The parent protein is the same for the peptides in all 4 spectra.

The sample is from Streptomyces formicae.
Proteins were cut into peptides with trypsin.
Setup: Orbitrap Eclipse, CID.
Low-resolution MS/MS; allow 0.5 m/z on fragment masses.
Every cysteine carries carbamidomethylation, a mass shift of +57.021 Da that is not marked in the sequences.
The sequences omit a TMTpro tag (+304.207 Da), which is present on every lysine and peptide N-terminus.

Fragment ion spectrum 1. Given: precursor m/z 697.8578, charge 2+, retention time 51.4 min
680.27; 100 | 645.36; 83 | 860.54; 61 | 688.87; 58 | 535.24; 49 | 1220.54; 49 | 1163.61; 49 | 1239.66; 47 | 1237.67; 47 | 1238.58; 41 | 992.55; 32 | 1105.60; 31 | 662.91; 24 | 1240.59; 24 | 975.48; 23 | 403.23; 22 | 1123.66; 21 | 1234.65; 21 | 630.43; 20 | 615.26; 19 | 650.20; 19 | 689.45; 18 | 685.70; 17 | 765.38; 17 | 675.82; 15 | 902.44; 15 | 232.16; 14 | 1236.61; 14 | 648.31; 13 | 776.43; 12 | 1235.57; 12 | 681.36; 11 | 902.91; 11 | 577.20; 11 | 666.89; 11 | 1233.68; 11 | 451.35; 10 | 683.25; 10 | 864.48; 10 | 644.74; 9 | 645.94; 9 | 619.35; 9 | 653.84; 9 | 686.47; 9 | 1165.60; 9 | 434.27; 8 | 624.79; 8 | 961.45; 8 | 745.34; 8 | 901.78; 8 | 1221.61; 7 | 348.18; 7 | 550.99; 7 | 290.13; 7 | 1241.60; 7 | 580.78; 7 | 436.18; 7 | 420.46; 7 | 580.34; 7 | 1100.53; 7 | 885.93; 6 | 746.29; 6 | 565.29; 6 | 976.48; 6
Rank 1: DDIQSELDR
Estimated confidence: almost certain
Not ruled out: n/a
Marked peaks:
860.54  y7+
688.87  precursor-H2O++
535.24  b2+
1220.54  b8+
992.55  b6+
1105.60  b7+
975.48  y8+
403.23  y3+
630.43  b3-H2O+
648.31  b3+
776.43  b4+
619.35  y5+
1221.61  b8+ isotope
290.13  y2+
976.48  y8+ isotope

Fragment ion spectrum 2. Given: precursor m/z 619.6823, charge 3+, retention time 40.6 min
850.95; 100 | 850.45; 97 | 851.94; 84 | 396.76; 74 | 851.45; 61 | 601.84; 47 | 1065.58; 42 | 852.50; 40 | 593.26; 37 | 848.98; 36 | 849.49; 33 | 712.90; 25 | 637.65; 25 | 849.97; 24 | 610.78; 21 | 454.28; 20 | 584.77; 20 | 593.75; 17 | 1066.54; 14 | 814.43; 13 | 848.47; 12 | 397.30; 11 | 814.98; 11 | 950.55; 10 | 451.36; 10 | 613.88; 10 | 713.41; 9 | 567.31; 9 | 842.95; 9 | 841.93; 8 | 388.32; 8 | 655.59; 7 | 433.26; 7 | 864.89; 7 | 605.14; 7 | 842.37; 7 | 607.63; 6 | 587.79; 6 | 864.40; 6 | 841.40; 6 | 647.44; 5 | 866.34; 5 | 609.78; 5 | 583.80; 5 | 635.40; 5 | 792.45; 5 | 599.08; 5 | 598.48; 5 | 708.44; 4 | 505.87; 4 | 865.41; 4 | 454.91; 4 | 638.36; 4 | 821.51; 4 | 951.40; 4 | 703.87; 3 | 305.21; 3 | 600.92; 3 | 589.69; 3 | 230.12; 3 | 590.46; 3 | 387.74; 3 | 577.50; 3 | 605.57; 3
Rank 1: QSSTLEDQGRK
Estimated confidence: almost certain
Not ruled out: n/a
Marked peaks:
396.76  y4++
1065.58  b7+
712.90  y10++
454.28  y5++
1066.54  b7+ isotope
950.55  b6+
451.36  y1+
613.88  precursor-H2O+++
433.26  b1+
647.44  y3-NH3+
792.45  y4+
708.44  b4+
821.51  b5+
951.40  b6+ isotope

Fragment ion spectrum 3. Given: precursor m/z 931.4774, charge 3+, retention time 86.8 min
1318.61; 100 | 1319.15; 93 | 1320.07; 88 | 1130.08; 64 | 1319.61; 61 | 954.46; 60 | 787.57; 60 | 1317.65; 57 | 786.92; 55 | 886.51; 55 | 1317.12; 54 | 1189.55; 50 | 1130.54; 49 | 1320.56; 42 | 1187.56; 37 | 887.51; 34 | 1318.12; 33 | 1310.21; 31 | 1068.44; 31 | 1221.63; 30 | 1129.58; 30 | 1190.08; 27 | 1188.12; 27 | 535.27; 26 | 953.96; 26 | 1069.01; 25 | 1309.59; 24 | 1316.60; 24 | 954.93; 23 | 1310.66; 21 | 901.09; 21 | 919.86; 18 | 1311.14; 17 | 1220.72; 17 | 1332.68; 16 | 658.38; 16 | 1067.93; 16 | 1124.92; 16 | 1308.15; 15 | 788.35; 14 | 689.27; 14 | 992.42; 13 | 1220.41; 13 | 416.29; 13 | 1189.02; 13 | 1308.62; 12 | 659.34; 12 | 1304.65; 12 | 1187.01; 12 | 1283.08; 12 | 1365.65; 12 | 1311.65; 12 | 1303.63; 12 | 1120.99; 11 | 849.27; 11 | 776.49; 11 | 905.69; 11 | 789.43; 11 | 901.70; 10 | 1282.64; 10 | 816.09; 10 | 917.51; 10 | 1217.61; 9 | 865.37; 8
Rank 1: DDIQSELDRLSGGTDVELELQR
Estimated confidence: almost certain
Not ruled out: n/a
Marked peaks:
1130.08  y20++
954.46  b15++
787.57  y6+
786.92  y14++
886.51  y7+
1189.55  b19++
1187.56  y21++
887.51  y7+ isotope
1068.44  b17++
535.27  b2+
1309.59  b21++
901.09  y16++
1220.72  b8+
658.38  y5+
1124.92  b18++
992.42  b6+
416.29  y3+
1303.63  y12+
776.49  b4+

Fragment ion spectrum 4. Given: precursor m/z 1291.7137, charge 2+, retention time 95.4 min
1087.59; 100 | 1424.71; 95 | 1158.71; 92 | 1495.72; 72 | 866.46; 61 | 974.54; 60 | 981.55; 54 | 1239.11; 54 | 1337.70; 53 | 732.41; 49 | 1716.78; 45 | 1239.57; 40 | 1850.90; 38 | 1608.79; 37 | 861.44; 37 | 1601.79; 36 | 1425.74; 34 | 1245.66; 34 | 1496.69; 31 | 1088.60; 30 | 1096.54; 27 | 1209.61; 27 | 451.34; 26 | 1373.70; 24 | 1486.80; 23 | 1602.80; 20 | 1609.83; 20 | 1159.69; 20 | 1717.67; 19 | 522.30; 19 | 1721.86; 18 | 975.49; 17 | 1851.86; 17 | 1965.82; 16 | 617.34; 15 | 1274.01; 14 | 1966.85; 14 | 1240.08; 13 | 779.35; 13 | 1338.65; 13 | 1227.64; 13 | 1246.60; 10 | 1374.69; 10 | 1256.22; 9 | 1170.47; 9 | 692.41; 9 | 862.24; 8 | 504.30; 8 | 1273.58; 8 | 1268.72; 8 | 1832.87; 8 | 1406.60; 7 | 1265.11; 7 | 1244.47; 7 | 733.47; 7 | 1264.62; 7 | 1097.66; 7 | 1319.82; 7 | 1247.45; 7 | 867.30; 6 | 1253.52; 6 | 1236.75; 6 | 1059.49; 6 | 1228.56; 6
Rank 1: AGAIDELLASGALDDSSGLAK
Estimated confidence: almost certain
Not ruled out: n/a
Marked peaks:
1087.59  b8+
1424.71  y12+
1158.71  b9+
1495.72  y13+
866.46  y6+
974.54  b7+
981.55  y7+
1337.70  y11+
732.41  b5+
1716.78  b15+
1850.90  y16+
1608.79  y14+
861.44  b6+
1601.79  b14+
1425.74  y12+ isotope
1245.66  b10+
1496.69  y13+ isotope
1088.60  b8+ isotope
1096.54  y8+
1209.61  y9+
451.34  y1+
1373.70  b12+
1486.80  b13+
1602.80  b14+ isotope
1609.83  y14+ isotope
1159.69  b9+ isotope
1717.67  b15+ isotope
522.30  y2+
1721.86  y15+
975.49  b7+ isotope
1851.86  y16+ isotope
617.34  b4+
779.35  y5+
1338.65  y11+ isotope
1227.64  b10-H2O+
1246.60  b10+ isotope
1374.69  b12+ isotope
692.41  y4+
504.30  b3+
1832.87  y16-H2O+
1406.60  y12-H2O+
733.47  b5+ isotope
1097.66  y8+ isotope
1319.82  y11-H2O+
867.30  y6+ isotope
1059.49  a8+
1228.56  b10-H2O+ isotope

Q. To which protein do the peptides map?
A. PspA/IM30 family protein (KY5_2152c, A0A291Q5U6).

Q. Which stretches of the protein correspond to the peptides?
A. QSSTLEDQGRK (64-74), AGAIDELLASGALDDSSGLAK (181-201), DDIQSELDR (202-210), DDIQSELDRLSGGTDVELELQR (202-223).

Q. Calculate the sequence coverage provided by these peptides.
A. 54 of 260 residues (21%).